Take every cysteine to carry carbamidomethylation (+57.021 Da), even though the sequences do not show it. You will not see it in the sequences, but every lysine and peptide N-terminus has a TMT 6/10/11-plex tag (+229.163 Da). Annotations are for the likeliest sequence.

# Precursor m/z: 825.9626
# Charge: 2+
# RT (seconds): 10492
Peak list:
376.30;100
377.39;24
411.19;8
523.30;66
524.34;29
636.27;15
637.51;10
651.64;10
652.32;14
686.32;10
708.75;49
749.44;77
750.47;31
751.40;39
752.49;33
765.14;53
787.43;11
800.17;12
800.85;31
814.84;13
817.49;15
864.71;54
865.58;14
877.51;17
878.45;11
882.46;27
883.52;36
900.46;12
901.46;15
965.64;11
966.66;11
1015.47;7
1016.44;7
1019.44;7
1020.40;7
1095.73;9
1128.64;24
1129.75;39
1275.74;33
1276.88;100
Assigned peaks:
  376.30 y1 +K
  523.30 y2 +F
  636.27 y3 +I
  751.40 y4 +D
  864.71 y5 +I
  787.43 b6
  900.46 b7 +I
  1015.47 b8 +D
  1128.64 b9 +I
  1275.74 b10 +F
  411.19 b3-H2O
  882.46 b7-H2O
  377.39 y1 iso1
  524.34 y2 iso1
  865.58 y5 iso1
Interpretation: GAADENIDIFK
Reliability: 90%
Other possibilities: none in contention
Chemical formula: C68[13C]8H121N15[15N]2O23
Calculated monoisotopic mass: 1649.9030 Da
Mass error: +4.6 ppm
Bonds covered: 5 of 10
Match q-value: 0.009
Source protein: protein disulfide-isomerase (PAPYR_3746, A0ABQ8ULF6)
Residues: 152-162
Taxon: Paratrimastix pyriformis
Neutral mass: 1649.911 Da
Residues whose order the peaks leave open: G1-N6

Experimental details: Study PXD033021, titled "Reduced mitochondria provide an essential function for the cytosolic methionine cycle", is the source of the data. Sample organism: Paratrimastix pyriformis. Sample details: material: cells; tmt channels: differential centrifugation subcellular fractions (LOPIT). Digestion protease: trypsin. Setup: Orbitrap Fusion, CID. The fragment scans are low resolution (about ±0.5 m/z).